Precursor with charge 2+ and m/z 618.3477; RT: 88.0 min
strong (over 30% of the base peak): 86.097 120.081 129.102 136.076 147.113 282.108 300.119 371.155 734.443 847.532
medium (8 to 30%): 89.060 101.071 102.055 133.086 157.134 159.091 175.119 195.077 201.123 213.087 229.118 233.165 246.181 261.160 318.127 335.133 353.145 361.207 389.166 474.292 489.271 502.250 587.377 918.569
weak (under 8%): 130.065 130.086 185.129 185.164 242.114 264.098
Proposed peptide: [+42.0106]-STSAIFILDVK (99%)
Modifications: acetylation on the N-terminus
Formula: C57H94N12O18
Cleavages seen: 8 of 10
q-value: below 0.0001
Protein: MHD domain-containing protein (100114796, A0A7M7GGP1)
Position in protein: 2-12
Organism: Nasonia vitripennis
Measured neutral mass: 1234.681 Da
Order not fixed by the main ion series: S1-S3
Labelled peaks:
y1+ +K 147.113
y2+ +V 246.181
y3+ +D 361.207
y4+ +L 474.292
y5+ +I 587.377
y6+ +F 734.443
y7+ +I 847.532
y8+ +A 918.569
b3+ +[+42.0106]-STS 318.127
b4+ +A 389.166
b5+ +I 502.250
y1-H2O+ 129.102
y1-NH3+ 130.086
b2-H2O+ 213.087
b3-H2O+ 300.119
b4-H2O+ 371.155
a1+ 102.055
internal-AI-CO 157.134
internal-AI 185.129
internal-LD-CO 201.123
internal-LD 229.118
internal-IF-CO 233.165
internal-IF 261.160
internal-FILD 489.271
immonium L/I 86.097
immonium F 120.081

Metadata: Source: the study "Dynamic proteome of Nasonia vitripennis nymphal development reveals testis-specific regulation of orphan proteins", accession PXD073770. The sample was taken from Nasonia vitripennis. Digestion: trypsin. Mass spectrometer: Q Exactive HF.